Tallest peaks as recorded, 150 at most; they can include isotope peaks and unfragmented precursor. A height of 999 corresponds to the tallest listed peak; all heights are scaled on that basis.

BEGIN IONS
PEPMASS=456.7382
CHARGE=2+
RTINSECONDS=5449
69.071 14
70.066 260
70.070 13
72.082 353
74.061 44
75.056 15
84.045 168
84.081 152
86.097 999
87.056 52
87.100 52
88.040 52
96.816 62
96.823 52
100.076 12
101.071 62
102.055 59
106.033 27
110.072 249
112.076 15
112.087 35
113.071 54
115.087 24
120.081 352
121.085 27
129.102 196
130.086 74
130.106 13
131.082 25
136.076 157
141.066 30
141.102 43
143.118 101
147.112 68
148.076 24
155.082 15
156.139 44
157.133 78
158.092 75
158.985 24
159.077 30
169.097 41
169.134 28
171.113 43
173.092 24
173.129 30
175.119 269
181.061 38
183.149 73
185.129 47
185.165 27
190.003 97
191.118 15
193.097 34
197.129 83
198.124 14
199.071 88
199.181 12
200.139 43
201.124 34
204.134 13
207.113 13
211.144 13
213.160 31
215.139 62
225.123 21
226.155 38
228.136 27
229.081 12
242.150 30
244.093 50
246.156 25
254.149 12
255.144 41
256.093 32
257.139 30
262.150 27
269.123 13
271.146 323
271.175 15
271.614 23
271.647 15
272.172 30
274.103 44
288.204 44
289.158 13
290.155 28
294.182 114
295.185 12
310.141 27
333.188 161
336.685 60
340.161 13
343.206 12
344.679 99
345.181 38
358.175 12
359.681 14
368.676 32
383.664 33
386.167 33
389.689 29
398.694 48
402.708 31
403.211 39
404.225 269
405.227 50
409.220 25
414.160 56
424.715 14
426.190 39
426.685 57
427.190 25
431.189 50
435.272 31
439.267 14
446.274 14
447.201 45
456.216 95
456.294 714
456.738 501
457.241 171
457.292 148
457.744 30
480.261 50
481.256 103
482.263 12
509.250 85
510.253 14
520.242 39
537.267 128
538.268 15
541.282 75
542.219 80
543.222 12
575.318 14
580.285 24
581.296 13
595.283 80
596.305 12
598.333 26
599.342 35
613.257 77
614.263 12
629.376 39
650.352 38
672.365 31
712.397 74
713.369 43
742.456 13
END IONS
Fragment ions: {"175.119": "y1", "333.188": "y3", "404.225": "y4", "541.282": "y5", "271.146": "y5++", "344.679": "y6++", "225.123": "b2", "509.250": "b4", "580.285": "b5", "158.092": "y1-NH3", "207.113": "b2-H2O", "84.045": "a1", "197.129": "a2", "481.256": "a4", "456.738": "p++", "74.061": "immonium T", "86.097": "immonium L/I", "101.071": "immonium Q", "110.072": "immonium H", "112.087": "immonium R-NH3", "120.081": "immonium F", "87.100": "immonium L/I M+1", "121.085": "immonium F M+1", "271.647": "y5++ M+1", "345.181": "y6++ M+1", "405.227": "y4 M+1", "457.241": "p++ M+1", "457.744": "p++ M+2", "482.263": "a4 M+1", "510.253": "b4 M+1"}
Ranking: {"(-17.03)-QLFHAGTR": 0.99}
Modified residues: cyclisation to pyroglutamate on the N-terminus; Molecular formula: C41H61N13O11; Share of listed intensity explained: 42%; Cleavages seen: 5 of 7

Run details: Recorded for this sample: organism: Synechococcus; treatment: uninfected. Digestion enzyme: trypsin. Acquisition: HCD on Q Exactive.